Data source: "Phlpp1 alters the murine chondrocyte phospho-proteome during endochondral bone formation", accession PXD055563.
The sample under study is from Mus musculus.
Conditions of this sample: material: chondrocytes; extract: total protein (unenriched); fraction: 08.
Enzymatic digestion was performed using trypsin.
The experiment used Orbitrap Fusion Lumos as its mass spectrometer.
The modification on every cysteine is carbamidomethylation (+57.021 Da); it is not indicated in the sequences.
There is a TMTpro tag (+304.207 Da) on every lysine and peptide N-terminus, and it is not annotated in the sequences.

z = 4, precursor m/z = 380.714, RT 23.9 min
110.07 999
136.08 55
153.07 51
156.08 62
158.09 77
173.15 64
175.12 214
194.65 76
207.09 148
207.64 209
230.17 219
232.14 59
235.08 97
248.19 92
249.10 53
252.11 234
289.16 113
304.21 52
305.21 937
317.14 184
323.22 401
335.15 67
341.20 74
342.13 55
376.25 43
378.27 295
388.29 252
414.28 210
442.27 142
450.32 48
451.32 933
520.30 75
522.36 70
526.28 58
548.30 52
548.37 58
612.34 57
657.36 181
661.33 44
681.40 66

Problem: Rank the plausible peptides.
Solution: HNTPEDAK
Posterior probability: 95%
Runners-up: none found

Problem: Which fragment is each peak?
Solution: 451.32 y_1, 522.36 y_2, 442.27 b_1, 657.36 b_3, 414.28 a_1, 342.13 internal PED, 110.07 imm H, 305.21 intact tag

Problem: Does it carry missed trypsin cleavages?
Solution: No, none.